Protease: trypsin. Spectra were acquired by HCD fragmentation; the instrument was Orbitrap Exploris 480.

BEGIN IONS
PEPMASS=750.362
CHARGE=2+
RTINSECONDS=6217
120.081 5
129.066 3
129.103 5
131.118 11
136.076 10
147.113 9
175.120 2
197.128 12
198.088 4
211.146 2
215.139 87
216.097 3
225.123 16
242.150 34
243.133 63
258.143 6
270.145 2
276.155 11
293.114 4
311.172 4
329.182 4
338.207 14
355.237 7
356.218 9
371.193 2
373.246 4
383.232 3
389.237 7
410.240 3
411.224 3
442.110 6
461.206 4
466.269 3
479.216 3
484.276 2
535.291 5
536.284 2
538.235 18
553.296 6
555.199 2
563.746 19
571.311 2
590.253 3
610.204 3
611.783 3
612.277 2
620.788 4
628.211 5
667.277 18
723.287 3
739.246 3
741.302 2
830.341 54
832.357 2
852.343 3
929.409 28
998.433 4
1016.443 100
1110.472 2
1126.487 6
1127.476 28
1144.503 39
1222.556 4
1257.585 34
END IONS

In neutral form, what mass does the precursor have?
Take the m/z, subtract 1.00728, multiply what remains by 2, and you get 1498.709 Da.

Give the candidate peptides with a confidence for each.
EILQSVYEC(+45.99)IEK - 99%

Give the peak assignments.
147.113 y1, 276.155 y2, 389.237 y3, 538.235 y4, 667.277 y5, 830.341 y6, 929.409 y7, 1016.443 y8, 1144.503 y9, 1257.585 y10, 243.133 b2, 356.218 b3, 484.276 b4, 571.311 b5, 129.103 y1-H2O, 258.143 y2-H2O, 998.433 y8-H2O, 1126.487 y9-H2O, 1127.476 y9-NH3, 563.746 y9-H2O++, 620.788 y10-NH3++, 225.123 b2-H2O, 338.207 b3-H2O, 466.269 b4-H2O, 553.296 b5-H2O, 215.139 a2, 198.088 internal QS-H2O, 216.097 internal QS, 242.150 internal LQ, 293.114 internal YE, 311.172 internal LQS-H2O, 329.182 internal LQS, 355.237 internal ILQ, 442.110 internal YEC(+45.99), 479.216 internal SVYE, 136.076 imm Y